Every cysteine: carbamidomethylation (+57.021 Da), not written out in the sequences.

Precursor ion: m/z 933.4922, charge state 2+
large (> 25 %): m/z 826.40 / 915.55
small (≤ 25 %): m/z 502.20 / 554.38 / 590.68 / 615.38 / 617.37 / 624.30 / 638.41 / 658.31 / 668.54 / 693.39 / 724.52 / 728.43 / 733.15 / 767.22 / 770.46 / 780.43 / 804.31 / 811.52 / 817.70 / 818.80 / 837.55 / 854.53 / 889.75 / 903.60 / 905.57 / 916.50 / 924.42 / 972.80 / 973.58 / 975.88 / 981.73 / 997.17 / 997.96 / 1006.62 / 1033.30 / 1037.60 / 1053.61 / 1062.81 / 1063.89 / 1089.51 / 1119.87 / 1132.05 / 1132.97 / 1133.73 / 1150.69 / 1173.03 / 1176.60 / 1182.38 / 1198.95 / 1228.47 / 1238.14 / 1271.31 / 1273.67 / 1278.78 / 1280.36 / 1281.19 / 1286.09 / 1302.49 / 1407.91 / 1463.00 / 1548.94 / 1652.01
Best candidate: TLPFEQILSGYAEVYK[+8.0142]
Chance of being right: 99%
Modifications: a heavy SILAC label on K16
Formula: C82[13C]6H132N16[15N]2O26
Share of listed intensity explained: 36%
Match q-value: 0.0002
From protein: 3-dehydroquinate synthase (aroB, A6QH16)
Protein positions: 166-181
Species: Staphylococcus aureus
Order not shown by the fragments: T1-L2, P3-F4, L8-S9, A12-V14, Y15-K16
Peak assignments:
mz,ion
617.37,y5
780.43,y6
811.52,b7-H2O
826.40,y14++
837.55,y7
1037.60,y9
1150.69,y10
1278.78,y11
1407.91,y12
1548.94,b14
1652.01,y14

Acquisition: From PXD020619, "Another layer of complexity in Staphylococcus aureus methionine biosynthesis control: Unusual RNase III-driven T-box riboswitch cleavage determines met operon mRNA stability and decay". Material from Staphylococcus aureus subsp. aureus str. Newman was analysed. Recorded for this sample: strain: Newman; material: cells; medium: chemically defined medium without methionine; treatment: methionine addition after methionine deprivation; dose: 10 mM methionine. Peptides were generated by digestion with trypsin. Low-resolution MS/MS; allow 0.5 m/z on fragment masses.